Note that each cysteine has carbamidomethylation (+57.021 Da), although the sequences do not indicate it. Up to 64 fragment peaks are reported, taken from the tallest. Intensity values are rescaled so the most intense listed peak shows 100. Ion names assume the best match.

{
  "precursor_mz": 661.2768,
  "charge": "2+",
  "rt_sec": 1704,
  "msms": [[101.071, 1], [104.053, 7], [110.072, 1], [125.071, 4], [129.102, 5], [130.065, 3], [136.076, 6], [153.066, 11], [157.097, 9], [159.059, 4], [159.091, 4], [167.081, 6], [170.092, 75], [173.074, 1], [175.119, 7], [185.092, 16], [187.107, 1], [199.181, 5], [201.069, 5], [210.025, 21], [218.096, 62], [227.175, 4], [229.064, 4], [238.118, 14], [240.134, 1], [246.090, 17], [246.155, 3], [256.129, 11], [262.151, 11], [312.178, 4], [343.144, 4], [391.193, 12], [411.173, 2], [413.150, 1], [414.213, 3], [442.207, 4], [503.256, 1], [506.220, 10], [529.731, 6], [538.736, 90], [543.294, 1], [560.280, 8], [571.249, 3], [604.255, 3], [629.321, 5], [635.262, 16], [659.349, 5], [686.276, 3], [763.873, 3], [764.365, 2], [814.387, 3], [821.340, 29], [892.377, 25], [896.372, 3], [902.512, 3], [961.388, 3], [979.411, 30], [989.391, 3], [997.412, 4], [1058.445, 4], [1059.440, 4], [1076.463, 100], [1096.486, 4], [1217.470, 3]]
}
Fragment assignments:
mz,ion
1076.46,y9
538.74,y9^2
218.10,a2
979.41,y8
821.34,y6
892.38,y7
246.09,b2
185.09,PS internal
635.26,y5
238.12,PSA-18 internal
391.19,y3
256.13,PSA internal
262.15,y2
506.22,y4
157.10,PS-28 internal
175.12,y1
104.05,imm M
167.08,PS-18 internal
529.73,y9-18^2
159.09,imm W
343.14,b3
1059.44,y9-17
442.21,PSAW internal
229.06,b2-17
1058.45,y9-18
571.25,PSAWE internal
686.28,PSAWED internal
604.26,y10^2
411.17,y6^2
413.15,b4-17
Match: NMPSAWEDESR (very high)
Modifications: none; Molecular formula: C54H80N16O21S; Calculated monoisotopic mass: 1320.5405 Da; Precursor mass error: -1.1 ppm; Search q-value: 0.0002; Protein match: Polyadenylate-binding protein (BN1205_065695, A0A125YFB9); Position in protein: 267-277; Protein's organism: Toxoplasma gondii; Observed mass: 1320.539 Da; Order not fixed by the main ion series: none

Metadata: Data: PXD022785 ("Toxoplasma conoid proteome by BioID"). Biological source: Toxoplasma gondii RH. Protein digestion was performed with trypsin. Instrument used: Q Exactive.